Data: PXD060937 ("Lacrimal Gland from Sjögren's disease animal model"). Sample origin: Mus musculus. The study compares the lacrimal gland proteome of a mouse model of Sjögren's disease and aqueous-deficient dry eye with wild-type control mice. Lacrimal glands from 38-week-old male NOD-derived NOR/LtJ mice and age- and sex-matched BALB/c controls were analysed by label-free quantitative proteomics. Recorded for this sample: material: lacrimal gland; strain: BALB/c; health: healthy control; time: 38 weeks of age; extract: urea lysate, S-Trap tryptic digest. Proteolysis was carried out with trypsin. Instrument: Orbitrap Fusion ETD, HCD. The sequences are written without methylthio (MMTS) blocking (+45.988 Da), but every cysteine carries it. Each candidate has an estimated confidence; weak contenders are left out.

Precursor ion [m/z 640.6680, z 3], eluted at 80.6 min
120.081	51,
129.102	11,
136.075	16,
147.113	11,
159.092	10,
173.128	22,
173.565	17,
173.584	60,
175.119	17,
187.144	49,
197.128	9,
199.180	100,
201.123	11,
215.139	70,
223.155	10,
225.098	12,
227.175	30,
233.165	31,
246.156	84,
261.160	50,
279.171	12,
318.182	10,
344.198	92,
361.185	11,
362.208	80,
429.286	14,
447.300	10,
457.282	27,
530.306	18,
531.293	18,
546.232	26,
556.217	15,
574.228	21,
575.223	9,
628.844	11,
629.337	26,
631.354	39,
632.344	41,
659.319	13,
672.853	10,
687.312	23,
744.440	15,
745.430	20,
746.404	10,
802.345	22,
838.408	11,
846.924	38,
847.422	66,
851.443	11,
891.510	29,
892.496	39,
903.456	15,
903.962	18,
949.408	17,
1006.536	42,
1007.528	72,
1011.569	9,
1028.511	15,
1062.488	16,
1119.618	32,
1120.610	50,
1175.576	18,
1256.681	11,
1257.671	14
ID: IISDFSHLDFITGLN[+0.9840]AR
How sure: firm, 99%
Modifications: deamidation on N15; Molecular formula: C87H134N22O27; Share of listed intensity explained: 49%; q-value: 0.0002; From protein: Lipase (Lipo1, F6WYC8); Organism: Mus musculus
Explained peaks: a2 = 199.180; int. FIT-H2O = 344.198; y2 = 246.156; int. FIT = 362.208; y9 = 1007.528; y15 2+ = 847.422; F immonium = 120.081; y10 = 1120.610; y6 = 632.344; y8 = 892.496; b2 = 227.175; y11 2+ = 629.337; y7 = 745.430; y5 = 531.293; y16 2+ = 903.962; b10 = 1175.576; y1 = 175.119; b9 = 1028.511; y11 = 1257.671; y3 = 361.185; y15-H2O 2+ = 838.408; y12 2+ = 672.853